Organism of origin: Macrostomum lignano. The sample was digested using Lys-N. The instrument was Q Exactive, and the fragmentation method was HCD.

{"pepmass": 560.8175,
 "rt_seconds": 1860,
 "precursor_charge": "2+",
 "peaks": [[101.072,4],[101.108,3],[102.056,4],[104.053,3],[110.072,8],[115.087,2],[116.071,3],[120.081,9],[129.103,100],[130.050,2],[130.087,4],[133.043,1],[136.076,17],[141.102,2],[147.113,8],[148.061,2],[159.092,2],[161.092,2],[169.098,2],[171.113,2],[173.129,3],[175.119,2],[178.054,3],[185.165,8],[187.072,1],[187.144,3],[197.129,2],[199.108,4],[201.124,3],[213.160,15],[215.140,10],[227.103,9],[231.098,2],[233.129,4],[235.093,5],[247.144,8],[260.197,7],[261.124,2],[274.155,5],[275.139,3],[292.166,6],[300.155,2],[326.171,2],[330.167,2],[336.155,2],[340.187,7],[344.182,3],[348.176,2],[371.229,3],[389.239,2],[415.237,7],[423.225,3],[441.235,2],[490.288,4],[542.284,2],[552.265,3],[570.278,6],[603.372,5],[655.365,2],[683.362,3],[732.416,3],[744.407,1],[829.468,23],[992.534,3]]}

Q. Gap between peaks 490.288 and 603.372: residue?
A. The difference is 113.084, which corresponds to leucine or isoleucine (L/I), residue mass 113.084.

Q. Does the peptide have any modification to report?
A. No, there is none to report.

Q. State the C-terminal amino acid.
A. The residue is lysine (K).

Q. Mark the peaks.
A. 147.113 = y1; 260.197 = y2; 389.239 = y3; 490.288 = y4; 603.372 = y5; 732.416 = y6; 829.468 = y7; 415.237 = y7++; 992.534 = y8; 292.166 = b2; 129.103 = y1-H2O; 130.087 = y1-NH3; 371.229 = y3-H2O; 274.155 = b2-H2O; 275.139 = b2-NH3; 101.108 = a1; 326.171 = internal-ELT-H2O; 340.187 = internal-PEL; 344.182 = internal-ELT; 441.235 = internal-PELT; 570.278 = internal-PELTE; 683.362 = internal-PELTEL; 102.056 = imm E; 136.076 = imm Y

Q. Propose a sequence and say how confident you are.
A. KYPELTELK (99%)

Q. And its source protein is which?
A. Glutathione transferase (A0A1I8I051), residues 326 to 334 (not unique: other genes encoding it, 3).

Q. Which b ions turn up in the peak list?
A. b2.